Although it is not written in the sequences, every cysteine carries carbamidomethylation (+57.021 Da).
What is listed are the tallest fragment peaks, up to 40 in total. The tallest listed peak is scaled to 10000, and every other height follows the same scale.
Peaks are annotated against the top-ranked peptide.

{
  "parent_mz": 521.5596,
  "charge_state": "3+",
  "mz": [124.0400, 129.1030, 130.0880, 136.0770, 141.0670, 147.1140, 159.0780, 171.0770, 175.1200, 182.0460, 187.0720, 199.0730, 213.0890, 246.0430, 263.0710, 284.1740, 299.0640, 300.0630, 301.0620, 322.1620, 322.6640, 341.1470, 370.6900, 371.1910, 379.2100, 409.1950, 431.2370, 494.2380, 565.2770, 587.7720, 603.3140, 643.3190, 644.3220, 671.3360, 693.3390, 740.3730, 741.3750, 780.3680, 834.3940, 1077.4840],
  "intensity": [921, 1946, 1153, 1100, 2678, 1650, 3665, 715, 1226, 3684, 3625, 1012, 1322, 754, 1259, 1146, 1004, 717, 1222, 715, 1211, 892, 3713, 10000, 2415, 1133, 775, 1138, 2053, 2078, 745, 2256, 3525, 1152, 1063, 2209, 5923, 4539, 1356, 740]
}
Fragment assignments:
a_2 159.0780
b_2 187.0720
y_9 2+ 587.7720
y_1-H2O 129.1030
y_1 147.1140
y_6 834.3940
y_1-NH3 130.0880
y_5 671.3360
y_2 284.1740
y_6-NH3 2+ 409.1950
Imm-Y 136.0770
internal-PDQ 341.1470
y_8 1077.4840
Peptide matches:
- GESDPDQYNCIHK | 99%
Modifications: only the fixed ones | Elemental formula: C64H95N19O25S | Calculated monoisotopic mass: 1561.6467 Da | Intensity explained: 27% | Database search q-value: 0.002 | Neutral mass: 1561.657 Da | Residues whose order the peaks leave open: G1-E2, S3-D4, D6-Q7, N9-I11

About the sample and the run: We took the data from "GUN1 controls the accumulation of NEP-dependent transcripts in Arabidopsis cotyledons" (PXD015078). Organism: Arabidopsis thaliana. Experimental condition: strain: Col-0; genotype: wild type; material: seedlings (cotyledons); treatment: lincomycin; time: 6 days after sowing; extract: soluble protein fraction. Proteins were digested with trypsin. The spectra were recorded on Q Exactive.